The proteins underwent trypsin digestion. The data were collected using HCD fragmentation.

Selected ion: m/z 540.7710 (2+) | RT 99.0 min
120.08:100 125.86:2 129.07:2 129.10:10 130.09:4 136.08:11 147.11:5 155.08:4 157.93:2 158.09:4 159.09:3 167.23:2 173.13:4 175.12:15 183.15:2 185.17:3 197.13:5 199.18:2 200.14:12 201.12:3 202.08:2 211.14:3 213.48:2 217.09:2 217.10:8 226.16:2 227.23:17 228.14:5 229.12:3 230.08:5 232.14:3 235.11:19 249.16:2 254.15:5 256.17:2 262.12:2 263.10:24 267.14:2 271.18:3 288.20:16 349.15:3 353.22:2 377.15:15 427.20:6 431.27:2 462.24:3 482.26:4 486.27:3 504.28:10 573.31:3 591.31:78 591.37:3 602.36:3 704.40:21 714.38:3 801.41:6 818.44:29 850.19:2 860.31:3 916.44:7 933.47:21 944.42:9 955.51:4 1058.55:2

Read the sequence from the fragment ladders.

Precursor at m/z 540.7710 and 2+, hence neutral mass 1079.527 Da.

y series, read from the C-terminus, beginning at water plus a proton (19.018):
y1 175.12: +156.10 = R
y2 288.20: +113.08 = L/I
y4 504.28: +216.08 = perhaps C + L/I, or D + T, or E + S (order unknown)
y5 591.31: +87.03 = S
y6 704.40: +113.09 = L/I
y7 818.44: +114.04 = N
y8 933.47: +115.03 = D
MH+ minus the last y ion: 147.06 = F

b series | from N-terminus | start H+ (1.007):
b2 263.10: +262.09 = perhaps D + F, or M + M (order unknown)
b3 377.15: +114.05 = N

These steps get as far as FDNLS[216.08]LR, leaving the gaps open. Mass does not tell L from I, so L stands for either.

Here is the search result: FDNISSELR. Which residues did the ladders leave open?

Gap 216.08 -> SE (216.075)
Its calculated mass is 1079.525 Da, and the precursor gives 1079.527.

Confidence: 99%
Marked peaks: 120.08 (imm. F), 591.31 (y(5)+), 818.44 (y(7)+), 263.10 (b(2)+), 704.40 (y(6)+), 933.47 (y(8)+), 235.11 (a(2)+), 288.20 (y(2)+), 377.15 (b(3)+), 175.12 (y(1)+), 200.14 (internal-NI-CO), 504.28 (y(4)+), 916.44 (y(8)-NH3+), 801.41 (y(7)-NH3+), 230.08 (internal-DN), 228.14 (internal-NI), 173.13 (internal-IS-CO), 158.09 (y(1)-NH3+), 573.31 (y(5)-H2O+), 486.27 (y(4)-H2O+), 201.12 (internal-IS), 271.18 (y(2)-NH3+), 349.15 (a(3)+), 202.08 (internal-DN-CO)